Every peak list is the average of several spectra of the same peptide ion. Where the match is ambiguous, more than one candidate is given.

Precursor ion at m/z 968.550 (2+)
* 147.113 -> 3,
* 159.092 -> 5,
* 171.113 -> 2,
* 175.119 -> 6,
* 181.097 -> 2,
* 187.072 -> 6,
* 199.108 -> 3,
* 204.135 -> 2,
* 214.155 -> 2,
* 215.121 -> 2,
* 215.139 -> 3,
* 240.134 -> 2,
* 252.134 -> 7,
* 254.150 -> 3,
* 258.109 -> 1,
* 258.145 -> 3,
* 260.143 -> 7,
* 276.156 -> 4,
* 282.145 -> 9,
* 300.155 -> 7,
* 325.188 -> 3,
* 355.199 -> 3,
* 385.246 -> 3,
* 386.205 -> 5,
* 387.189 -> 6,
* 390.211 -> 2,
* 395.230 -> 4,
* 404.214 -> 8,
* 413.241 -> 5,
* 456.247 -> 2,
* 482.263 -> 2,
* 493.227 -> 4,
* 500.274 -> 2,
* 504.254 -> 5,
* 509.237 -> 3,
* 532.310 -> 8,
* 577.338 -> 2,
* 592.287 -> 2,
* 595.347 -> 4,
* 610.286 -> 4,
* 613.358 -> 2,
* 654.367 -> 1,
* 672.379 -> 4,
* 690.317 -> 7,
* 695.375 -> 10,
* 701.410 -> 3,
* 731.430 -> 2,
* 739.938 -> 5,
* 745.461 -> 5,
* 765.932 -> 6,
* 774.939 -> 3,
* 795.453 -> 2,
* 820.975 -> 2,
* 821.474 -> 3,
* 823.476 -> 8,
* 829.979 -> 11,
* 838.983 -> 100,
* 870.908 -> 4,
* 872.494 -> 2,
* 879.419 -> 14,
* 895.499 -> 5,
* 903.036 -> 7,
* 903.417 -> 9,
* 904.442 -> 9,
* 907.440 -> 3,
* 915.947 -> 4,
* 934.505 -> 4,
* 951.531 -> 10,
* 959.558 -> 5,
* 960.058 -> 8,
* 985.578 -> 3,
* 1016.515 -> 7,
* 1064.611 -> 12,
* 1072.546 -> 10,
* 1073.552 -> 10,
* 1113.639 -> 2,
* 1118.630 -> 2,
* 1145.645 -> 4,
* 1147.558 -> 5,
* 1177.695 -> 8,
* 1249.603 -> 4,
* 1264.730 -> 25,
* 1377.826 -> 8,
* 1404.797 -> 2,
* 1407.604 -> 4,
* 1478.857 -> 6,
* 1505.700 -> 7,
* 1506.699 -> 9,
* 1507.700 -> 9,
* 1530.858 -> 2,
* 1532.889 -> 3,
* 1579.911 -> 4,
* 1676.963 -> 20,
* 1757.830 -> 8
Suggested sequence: MKPTTISLLQKYKQEK - near certain, 99%
Calculated monoisotopic mass: 1935.0863 Da
Species: Escherichia coli
Assigned peaks:
y14++: 838.983
y10: 1264.730
y14: 1676.963
y8: 1064.611
y14-H2O++: 829.979
y5: 695.375
y7: 951.531
PTT-H2O internal: 282.145
y6: 823.476
y4: 532.310
y3: 404.214
y11: 1377.826
y9: 1177.695
parent-H2O++ iso1: 960.058
PTT internal: 300.155
b2: 260.143
y15++: 903.036
y12: 1478.857
y3-NH3: 387.189
PTTI internal: 413.241
y3-H2O: 386.205
parent-H2O++: 959.558
b15++: 895.499
y12++: 739.938
y7-NH3: 934.505
y13: 1579.911
y2: 276.156
b6: 672.379
TI internal: 215.139
y2-H2O: 258.145
PT internal: 199.108
y1: 147.113
b13: 1532.889
b9: 985.578
b8: 872.494
PTTISL internal: 613.358
PTTIS internal: 500.274
y12-NH3++: 731.430
b12: 1404.797
b10: 1113.639
PT-CO internal: 171.113
PT-H2O internal: 181.097
QE internal: 258.109
b6-H2O: 654.367

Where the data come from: Sample organism: Escherichia coli. For these spectra the fragmentation method was HCD.